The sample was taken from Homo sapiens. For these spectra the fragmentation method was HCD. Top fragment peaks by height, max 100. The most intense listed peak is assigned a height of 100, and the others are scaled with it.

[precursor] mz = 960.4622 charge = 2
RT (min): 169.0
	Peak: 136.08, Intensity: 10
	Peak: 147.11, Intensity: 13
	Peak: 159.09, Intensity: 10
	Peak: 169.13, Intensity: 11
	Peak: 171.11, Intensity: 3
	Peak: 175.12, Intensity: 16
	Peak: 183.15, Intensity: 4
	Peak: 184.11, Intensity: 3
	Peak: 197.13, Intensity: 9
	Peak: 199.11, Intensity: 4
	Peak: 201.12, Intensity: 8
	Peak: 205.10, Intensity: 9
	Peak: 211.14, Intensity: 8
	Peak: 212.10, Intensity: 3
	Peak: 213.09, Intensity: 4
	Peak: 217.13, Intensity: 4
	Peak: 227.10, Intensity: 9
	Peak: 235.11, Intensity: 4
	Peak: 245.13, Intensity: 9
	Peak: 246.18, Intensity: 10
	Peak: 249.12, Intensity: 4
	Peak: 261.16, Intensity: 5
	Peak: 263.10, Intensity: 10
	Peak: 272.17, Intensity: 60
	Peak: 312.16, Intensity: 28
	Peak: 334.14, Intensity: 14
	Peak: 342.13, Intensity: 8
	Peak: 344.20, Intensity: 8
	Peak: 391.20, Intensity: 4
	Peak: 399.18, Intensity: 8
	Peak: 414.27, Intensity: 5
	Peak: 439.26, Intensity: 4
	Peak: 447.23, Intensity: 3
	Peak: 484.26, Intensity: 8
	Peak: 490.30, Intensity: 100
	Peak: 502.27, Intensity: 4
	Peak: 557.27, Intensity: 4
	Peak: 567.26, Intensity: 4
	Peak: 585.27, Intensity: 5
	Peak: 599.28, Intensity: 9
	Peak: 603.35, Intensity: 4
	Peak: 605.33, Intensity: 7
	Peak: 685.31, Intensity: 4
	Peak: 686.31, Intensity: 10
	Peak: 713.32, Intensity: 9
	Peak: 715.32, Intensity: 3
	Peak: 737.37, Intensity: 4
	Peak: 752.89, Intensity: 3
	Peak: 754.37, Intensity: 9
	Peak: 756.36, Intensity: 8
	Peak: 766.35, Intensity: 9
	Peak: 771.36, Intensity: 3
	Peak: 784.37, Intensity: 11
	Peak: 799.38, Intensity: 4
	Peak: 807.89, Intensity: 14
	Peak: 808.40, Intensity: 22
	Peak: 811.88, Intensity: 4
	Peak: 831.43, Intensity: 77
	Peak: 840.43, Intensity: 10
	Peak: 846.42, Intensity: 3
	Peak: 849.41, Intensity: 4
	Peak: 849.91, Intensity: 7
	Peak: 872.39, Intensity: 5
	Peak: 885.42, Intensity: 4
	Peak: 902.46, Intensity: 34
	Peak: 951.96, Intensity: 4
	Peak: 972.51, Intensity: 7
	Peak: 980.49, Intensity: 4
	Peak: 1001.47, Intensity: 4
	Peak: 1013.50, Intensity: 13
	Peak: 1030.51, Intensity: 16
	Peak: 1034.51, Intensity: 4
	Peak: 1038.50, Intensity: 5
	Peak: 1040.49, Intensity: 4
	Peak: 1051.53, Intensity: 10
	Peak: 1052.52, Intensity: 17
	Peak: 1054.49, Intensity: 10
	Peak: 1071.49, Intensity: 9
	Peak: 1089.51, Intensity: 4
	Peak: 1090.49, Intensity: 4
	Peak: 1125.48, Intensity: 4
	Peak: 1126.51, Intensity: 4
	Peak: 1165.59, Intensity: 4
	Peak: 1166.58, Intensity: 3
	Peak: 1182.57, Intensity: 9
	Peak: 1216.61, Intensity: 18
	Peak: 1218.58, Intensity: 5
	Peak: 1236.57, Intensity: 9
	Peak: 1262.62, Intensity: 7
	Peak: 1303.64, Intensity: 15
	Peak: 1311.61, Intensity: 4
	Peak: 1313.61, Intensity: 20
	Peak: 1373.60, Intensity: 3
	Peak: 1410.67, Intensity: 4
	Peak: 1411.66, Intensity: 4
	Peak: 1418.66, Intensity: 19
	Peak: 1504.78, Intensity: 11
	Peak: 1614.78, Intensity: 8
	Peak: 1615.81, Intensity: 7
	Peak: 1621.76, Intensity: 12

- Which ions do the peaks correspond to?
  m/z 147.11: y1
m/z 159.09: Imm-W
m/z 169.13: PV-CO internal
m/z 171.11: TP-CO internal
m/z 197.13: PV internal
m/z 199.11: TP internal
m/z 205.10: b2
m/z 213.09: DP internal
m/z 217.13: PF-CO internal
m/z 227.10: PE internal
m/z 245.13: PF internal
m/z 246.18: y2
m/z 312.16: PVD internal
m/z 342.13: PED internal
m/z 344.20: PFV internal
m/z 399.18: PVDS internal
m/z 484.26: b5-H2O
m/z 490.30: y4
m/z 502.27: b5
m/z 585.27: PVDSW internal
m/z 599.28: b6-H2O
m/z 605.33: y5
m/z 686.31: b7-H2O
m/z 713.32: PVDSWQ internal
m/z 799.38: y14-NH3++
m/z 807.89: y14++
m/z 808.40: y14++ isotope
m/z 831.43: y7
m/z 849.41: y15-H2O++
m/z 849.91: y15-NH3++
m/z 872.39: b8-H2O
m/z 902.46: y8
m/z 951.96: parent-NH3++
m/z 1013.50: y9-NH3
m/z 1030.51: y9
m/z 1071.49: b10-H2O
m/z 1089.51: b10
m/z 1216.61: y10
m/z 1303.64: y11
m/z 1418.66: y12
m/z 1614.78: y14

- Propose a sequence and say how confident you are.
  FGTPVDSWQAPEDPFVK
Posterior probability: 0.99

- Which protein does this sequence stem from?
  Thromboxane-A synthase (TBXAS1, P24557), residues 195 to 211.

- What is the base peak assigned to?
  The peak at m/z 490.30 is y4: the last 4 residues (PFVK), charge 1+.

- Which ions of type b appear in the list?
  b2, b5 and b10.